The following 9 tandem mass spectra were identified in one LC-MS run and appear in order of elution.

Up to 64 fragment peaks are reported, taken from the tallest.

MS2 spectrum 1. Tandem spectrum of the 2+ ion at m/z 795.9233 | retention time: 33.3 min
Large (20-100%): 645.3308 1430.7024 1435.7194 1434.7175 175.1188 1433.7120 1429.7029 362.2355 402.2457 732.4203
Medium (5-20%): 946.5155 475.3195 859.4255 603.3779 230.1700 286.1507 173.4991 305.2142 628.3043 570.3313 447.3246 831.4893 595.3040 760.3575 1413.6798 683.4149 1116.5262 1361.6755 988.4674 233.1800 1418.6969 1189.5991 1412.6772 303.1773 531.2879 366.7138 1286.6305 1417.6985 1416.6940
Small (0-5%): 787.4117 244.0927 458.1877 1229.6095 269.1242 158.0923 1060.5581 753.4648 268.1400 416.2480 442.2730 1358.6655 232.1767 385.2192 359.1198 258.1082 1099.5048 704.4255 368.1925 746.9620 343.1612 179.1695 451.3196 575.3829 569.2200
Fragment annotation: 645.3308 y5, 175.1188 y1, 362.2355 b1, 402.2457 y3, 732.4203 b4, 946.5155 b6, 475.3195 b2, 859.4255 y7, 603.3779 b3, 286.1507 y2-NH3, 305.2142 whole tag, 628.3043 y5-NH3, 447.3246 a2, 831.4893 b5, 760.3575 y6, 1116.5262 y9, 988.4674 y8, 1189.5991 b8, 303.1773 y2, 531.2879 y4, 787.4117 p-NH3(2+), 244.0927 int(NE), 458.1877 int(EVDN), 1229.6095 y10, 158.0923 y1-NH3, 1060.5581 b7, 385.2192 y3-NH3, 359.1198 int(DNE), 258.1082 int(QE), 1099.5048 y9-NH3, 704.4255 a4, 343.1612 int(NEV), 575.3829 a3
Assignment: [+304.2071]-GIQEVDNEVQR
Probability: 0.99

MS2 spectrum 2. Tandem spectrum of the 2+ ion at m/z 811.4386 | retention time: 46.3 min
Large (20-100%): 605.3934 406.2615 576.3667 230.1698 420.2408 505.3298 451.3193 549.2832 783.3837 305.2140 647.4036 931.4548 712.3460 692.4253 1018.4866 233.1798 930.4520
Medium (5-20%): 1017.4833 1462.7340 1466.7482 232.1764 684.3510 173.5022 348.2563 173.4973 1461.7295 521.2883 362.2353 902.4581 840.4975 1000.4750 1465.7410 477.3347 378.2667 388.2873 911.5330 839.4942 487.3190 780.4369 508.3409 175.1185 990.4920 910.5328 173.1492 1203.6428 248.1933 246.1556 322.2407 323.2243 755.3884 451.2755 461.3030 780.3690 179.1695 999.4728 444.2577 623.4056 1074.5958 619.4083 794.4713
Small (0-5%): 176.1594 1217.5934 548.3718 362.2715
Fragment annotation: 605.3934 y3, 420.2408 b1, 451.3193 y1, 549.2832 b2, 783.3837 b4, 305.2140 whole tag, 712.3460 b3, 692.4253 y4, 930.4520 b5, 1017.4833 b6, 684.3510 a3, 521.2883 a2, 902.4581 a5, 839.4942 y5, 508.3409 y2, 910.5328 y6, 755.3884 a4, 999.4728 b6-H2O
Assignment: [+304.2071]-DEYAFSPGK[+304.2071]
Probability: 0.99

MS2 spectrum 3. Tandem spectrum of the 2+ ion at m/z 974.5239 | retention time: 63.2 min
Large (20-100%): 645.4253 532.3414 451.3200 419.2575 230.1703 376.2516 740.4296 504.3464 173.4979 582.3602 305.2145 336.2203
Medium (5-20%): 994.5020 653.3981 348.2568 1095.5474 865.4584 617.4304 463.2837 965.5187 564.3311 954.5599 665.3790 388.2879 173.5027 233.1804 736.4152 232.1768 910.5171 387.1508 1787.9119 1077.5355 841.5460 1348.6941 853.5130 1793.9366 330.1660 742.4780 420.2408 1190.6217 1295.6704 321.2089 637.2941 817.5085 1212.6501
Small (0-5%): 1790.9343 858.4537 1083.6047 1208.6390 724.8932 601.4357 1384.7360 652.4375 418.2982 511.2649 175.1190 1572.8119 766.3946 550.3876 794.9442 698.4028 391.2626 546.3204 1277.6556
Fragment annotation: 451.3200 y1, 376.2516 b1, 740.4296 y4, 582.3602 y2, 305.2145 whole tag, 994.5020 b7, 653.3981 y3, 348.2568 a1, 1095.5474 b8, 865.4584 b6, 463.2837 b2, 965.5187 p-H2O(2+), 564.3311 b3, 954.5599 y6, 665.3790 b4, 736.4152 b5, 1077.5355 b8-H2O, 1348.6941 b11-H2O, 853.5130 y5, 1190.6217 b9-H2O, 1295.6704 b10, 1212.6501 y8, 1083.6047 y7, 1208.6390 b9, 1384.7360 y10, 1572.8119 y12, 546.3204 b3-H2O, 1277.6556 b10-H2O
Assignment: [+304.2071]-ASTTAEETISAMK[+304.2071]
Probability: 0.90

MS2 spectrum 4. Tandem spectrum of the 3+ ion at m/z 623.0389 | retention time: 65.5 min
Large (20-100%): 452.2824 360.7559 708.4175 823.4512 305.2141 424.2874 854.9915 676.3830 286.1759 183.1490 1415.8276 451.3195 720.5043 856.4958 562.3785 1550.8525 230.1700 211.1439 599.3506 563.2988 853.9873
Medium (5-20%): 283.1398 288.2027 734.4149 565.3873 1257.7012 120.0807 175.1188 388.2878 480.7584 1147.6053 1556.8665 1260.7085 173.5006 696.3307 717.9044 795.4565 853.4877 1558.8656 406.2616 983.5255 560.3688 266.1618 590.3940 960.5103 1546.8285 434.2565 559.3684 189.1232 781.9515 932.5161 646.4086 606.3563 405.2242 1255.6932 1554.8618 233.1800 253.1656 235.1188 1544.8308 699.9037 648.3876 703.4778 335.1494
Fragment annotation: 452.2824 b1, 360.7559 y3(2+), 708.4175 y10(2+), 305.2141 whole tag, 424.2874 a1, 1415.8276 y10, 451.3195 y1, 720.5043 y3, 283.1398 int(PGQ), 734.4149 b4, 120.0807 immonium F, 1147.6053 b8, 590.3940 y2-NH3, 606.3563 b3, 703.4778 y3-NH3
Assignment: [+304.2071]-FPGQLNADLRK[+304.2071]
Probability: 0.99

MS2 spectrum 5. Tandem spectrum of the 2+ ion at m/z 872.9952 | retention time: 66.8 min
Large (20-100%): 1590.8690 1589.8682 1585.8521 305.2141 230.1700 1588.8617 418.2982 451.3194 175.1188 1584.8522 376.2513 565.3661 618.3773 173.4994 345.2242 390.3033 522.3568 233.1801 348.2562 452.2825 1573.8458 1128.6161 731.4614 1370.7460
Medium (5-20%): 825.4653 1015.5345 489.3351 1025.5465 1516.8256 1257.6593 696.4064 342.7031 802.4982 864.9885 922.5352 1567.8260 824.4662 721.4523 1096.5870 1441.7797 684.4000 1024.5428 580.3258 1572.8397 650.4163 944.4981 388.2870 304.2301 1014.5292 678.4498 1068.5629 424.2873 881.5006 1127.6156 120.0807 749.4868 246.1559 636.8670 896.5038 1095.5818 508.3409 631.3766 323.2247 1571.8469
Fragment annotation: 305.2141 whole tag, 175.1188 y1, 376.2513 b1, 618.3773 b3, 345.2242 y3, 348.2562 a1, 731.4614 b4, 489.3351 b2, 802.4982 b5, 1014.5292 y9, 1127.6156 y10, 246.1559 y2
Assignment: [+304.2071]-ALEIAQNNLEVAR
Probability: 0.99

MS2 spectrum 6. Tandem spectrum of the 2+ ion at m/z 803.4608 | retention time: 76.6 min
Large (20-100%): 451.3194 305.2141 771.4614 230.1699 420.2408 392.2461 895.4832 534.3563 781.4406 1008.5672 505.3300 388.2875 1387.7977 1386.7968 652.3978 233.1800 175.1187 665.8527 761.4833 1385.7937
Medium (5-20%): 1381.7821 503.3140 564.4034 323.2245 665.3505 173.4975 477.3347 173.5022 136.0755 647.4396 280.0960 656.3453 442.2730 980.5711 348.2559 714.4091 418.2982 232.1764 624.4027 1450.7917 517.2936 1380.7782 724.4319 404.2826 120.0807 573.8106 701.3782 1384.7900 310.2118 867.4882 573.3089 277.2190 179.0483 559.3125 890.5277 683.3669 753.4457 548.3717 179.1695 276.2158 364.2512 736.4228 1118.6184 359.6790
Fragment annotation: 451.3194 y1, 305.2141 whole tag, 771.4614 p-CH4SO(2+), 392.2461 b1, 895.4832 b5, 534.3563 y2-CH4SO, 781.4406 b4, 1008.5672 b6, 505.3300 b2, 652.3978 b3, 761.4833 y4-CH4SO, 477.3347 a2, 647.4396 y3-CH4SO, 980.5711 a6, 624.4027 a3, 120.0807 immonium F, 867.4882 a5, 890.5277 y5-CH4SO, 753.4457 a4, 364.2512 a1
Assignment: [+304.2071]-SIFENLM[+15.9949]K[+304.2071]
Probability: 0.99

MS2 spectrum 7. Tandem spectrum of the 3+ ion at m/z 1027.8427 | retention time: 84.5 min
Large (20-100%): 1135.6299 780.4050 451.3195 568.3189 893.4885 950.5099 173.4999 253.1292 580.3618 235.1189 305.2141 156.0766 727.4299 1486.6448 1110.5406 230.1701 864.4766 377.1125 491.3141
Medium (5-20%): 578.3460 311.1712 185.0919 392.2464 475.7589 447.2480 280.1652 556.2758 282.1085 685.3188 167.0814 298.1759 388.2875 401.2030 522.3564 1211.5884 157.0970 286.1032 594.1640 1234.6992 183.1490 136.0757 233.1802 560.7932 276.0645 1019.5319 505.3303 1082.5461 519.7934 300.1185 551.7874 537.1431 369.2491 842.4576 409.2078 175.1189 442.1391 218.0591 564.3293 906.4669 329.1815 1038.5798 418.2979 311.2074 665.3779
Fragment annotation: 1135.6299 y7-CH4SO, 780.4050 b5, 451.3195 y1, 893.4885 b6, 950.5099 b7, 580.3618 y2, 305.2141 whole tag, 727.4299 y3, 1486.6448 b11, 1110.5406 b8, 377.1125 int(TC[+57.0215]D), 491.3141 b2, 578.3460 b3, 392.2464 b1, 280.1652 int(PSI-H2O), 282.1085 int(DPS-H2O), 298.1759 int(PSI), 1211.5884 b9, 1234.6992 y8-CH4SO, 1082.5461 a8, 519.7934 y6-CH4SO(2+), 300.1185 int(DPS), 551.7874 y6(2+), 537.1431 int(C[+57.0215]TC[+57.0215]D), 842.4576 y4, 1038.5798 y6-CH4SO, 665.3779 b4
Assignment: [+304.2071]-SVSSDLGC[+57.0215]TC[+57.0215]DPSIVPIM[+15.9949]DFEK[+304.2071]
Probability: 0.99

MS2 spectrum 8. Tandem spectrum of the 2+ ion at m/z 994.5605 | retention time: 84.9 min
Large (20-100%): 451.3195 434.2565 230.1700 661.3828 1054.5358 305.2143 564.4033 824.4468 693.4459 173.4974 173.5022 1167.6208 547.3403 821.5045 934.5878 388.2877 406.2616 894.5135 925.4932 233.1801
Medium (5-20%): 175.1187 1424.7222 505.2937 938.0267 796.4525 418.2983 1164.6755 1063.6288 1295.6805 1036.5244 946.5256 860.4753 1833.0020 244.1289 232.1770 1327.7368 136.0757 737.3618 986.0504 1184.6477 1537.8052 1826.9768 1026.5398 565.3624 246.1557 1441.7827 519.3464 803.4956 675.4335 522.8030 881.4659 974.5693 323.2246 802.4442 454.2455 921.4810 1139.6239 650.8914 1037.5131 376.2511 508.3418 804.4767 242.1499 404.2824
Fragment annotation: 451.3195 y1, 434.2565 b1, 661.3828 b3, 1054.5358 b6, 305.2143 whole tag, 564.4033 y2, 824.4468 b4, 693.4459 y3, 1167.6208 b7, 547.3403 b2, 821.5045 y4, 934.5878 y5, 406.2616 a1, 925.4932 b5, 1424.7222 b9, 796.4525 a4, 1164.6755 y7, 1063.6288 y6, 1295.6805 b8, 1036.5244 b6-H2O, 1327.7368 y8, 136.0757 immonium Y, 986.0504 p-NH3(2+), 1537.8052 b10, 1026.5398 a6, 1441.7827 y9, 519.3464 a2, 803.4956 y4-H2O, 675.4335 y3-H2O, 1139.6239 a7, 1037.5131 b6-NH3, 804.4767 y4-NH3, 242.1499 int(LQ)
Assignment: [+304.2071]-ELNYTELQELK[+304.2071]
Probability: 0.99

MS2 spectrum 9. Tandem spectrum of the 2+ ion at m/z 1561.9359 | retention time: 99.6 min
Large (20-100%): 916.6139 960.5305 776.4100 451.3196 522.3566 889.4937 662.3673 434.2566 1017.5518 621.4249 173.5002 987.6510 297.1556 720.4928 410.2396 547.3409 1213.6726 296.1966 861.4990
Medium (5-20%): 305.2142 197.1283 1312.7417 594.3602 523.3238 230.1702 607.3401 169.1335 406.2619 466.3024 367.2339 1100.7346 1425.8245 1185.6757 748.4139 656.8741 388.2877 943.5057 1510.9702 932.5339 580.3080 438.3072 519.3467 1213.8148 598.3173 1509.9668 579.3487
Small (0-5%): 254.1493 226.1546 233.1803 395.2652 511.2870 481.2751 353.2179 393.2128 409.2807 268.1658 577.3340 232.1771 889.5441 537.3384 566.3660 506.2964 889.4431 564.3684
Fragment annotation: 916.6139 y6, 960.5305 b6, 776.4100 b4, 451.3196 y1, 522.3566 y2, 889.4937 b5, 662.3673 b3, 434.2566 b1, 1017.5518 b7, 621.4249 y3, 987.6510 y7, 297.1556 int(PAQ), 720.4928 y4, 410.2396 int(PAQL), 547.3409 b2, 1213.6726 b9, 296.1966 int(PVV), 861.4990 a5, 305.2142 whole tag, 197.1283 int(PV), 1312.7417 b10, 594.3602 int(PAQLIA), 523.3238 int(PAQLI), 169.1335 int(PV-CO), 406.2619 a1, 466.3024 int(PVVVA), 367.2339 int(APVV), 1100.7346 y8, 1425.8245 b11, 1185.6757 a9, 748.4139 a4, 943.5057 b6-NH3, 1510.9702 y12 iso1, 932.5339 a6, 519.3467 a2, 1213.8148 y9, 1509.9668 y12, 254.1493 int(GPV), 395.2652 int(LIAP), 353.2179 int(GPVV), 409.2807 int(PVVL), 268.1658 int(APV)
Assignment: [+304.2071]-EIDNLAGPVVLSTPAQLIAPVVVAK[+304.2071]
Probability: 0.99

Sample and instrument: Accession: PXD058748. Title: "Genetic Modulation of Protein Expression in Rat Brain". The sample was sourced from Rattus norvegicus. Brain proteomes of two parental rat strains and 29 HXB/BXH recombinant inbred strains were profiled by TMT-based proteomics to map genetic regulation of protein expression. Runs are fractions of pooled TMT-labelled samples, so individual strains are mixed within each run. The proteins had been digested by trypsin. Precursors were fragmented using HCD; instrument: Orbitrap Fusion.